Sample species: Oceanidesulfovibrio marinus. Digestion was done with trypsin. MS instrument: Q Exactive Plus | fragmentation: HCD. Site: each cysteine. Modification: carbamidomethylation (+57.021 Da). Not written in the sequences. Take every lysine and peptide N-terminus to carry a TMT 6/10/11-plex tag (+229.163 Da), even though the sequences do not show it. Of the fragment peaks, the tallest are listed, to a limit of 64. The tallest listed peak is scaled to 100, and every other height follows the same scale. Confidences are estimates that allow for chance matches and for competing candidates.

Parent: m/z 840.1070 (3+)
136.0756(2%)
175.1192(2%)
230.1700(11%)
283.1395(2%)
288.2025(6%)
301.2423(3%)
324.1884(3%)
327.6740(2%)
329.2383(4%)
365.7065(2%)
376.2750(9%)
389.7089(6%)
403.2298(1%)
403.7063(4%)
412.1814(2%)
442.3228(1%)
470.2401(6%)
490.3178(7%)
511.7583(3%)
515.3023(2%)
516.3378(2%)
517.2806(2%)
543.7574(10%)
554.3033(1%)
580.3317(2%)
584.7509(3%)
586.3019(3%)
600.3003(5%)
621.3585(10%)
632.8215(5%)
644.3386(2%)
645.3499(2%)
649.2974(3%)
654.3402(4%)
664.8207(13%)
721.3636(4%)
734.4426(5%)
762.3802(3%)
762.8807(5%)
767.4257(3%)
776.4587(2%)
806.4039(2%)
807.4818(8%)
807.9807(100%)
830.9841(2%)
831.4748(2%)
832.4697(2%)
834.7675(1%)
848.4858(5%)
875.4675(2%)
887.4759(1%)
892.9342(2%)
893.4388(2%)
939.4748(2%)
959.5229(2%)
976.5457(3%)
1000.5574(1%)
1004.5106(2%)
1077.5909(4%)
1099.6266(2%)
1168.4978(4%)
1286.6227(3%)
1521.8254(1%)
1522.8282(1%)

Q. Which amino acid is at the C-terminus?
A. Residue: lysine (K).

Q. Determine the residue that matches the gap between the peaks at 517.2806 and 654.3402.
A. Between the peaks lies a gap of 137.0596, matching histidine (H), for which the residue mass is 137.0589.

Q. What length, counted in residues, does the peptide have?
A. 18 residues long.

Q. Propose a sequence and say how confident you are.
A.
  ATDHIGDM[Oxidation]IELTQNLMNK - 99%

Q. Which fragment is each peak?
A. 376.2750 (y1), 490.3178 (y2), 621.3585 (y3), 734.4426 (y4), 848.4858 (y5), 976.5457 (y6), 1077.5909 (y7), 517.2806 (b3), 654.3402 (b4), 327.6740 (b4++), 767.4257 (b5), 939.4748 (b7), 470.2401 (b7++), 543.7574 (b8++), 600.3003 (b9++), 664.8207 (b10++), 721.3636 (b11++), 892.9342 (b14++), 959.5229 (y6-NH3), 762.8807 (b12-H2O++), 230.1700 (whole tag), 893.4388 (b14++ 13C)

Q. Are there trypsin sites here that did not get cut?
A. There are none.

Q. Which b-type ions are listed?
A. b3, b4, b5, b7, b8, b9, b10, b11 and b14.

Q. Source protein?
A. Cysteine--tRNA ligase (cysS, A0ABX6NER0), residues 113 to 130.

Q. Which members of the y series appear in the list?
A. y1, y2, y3, y4, y5, y6 and y7.